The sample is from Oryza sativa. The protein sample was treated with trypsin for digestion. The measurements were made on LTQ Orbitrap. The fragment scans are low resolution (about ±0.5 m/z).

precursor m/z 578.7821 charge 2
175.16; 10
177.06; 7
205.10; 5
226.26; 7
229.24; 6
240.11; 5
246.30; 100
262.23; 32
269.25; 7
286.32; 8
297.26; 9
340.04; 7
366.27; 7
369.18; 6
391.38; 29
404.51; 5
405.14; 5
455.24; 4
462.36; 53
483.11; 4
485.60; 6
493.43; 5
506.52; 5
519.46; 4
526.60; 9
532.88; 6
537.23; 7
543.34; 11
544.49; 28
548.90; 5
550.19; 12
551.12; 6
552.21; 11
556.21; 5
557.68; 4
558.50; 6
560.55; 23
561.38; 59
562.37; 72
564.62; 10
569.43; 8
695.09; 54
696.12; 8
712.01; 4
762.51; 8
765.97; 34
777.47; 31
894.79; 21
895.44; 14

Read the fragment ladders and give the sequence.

The precursor, m/z 578.7821 with charge state 2+, has neutral mass 1155.550 Da.

y series, read from the C-terminus, beginning at water plus a proton (19.018):
y1 175.16: +156.14 = R
y2 262.23: +87.07 = S
y3 391.38: +129.15 = E
y4 462.36: +70.98 = A
What is left from the last y ion to MH+: 694.20 = an unassigned stretch

Stepping through the b ions from the N-terminus, beginning from a proton (1.007):
b ion 240.11: +239.10 = an unassigned stretch
b ion 369.18: +129.07 = E
b ion 483.11: +113.93 = N
b ion 895.44: +412.33 = an unassigned stretch
What is left from the last b ion to MH+ less water: 243.11 = a gap consistent with D + K/Q, or E + N, or G + W, or R + S

Between the cleavages of b 483.11 and y 462.36, by the precursor mass: 212.09 = a gap consistent with D + P, or L/I + V

These steps get as far as <gap 239.10>EN<gap 212.09>AESR, leaving the gaps open.

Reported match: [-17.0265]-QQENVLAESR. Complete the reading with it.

[-17.0265]-QQ weighs 239.091, for the gap of 239.10.
VL weighs 212.152, for the gap of 212.09.
Its calculated mass is 1155.552 Da, and the precursor gives 1155.550.

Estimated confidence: fairly confident, 95%
Annotation:
175.16: y1
240.11: b2
262.23: y2
369.18: b3
391.38: y3
455.24: a4
462.36: y4
483.11: b4
895.44: b8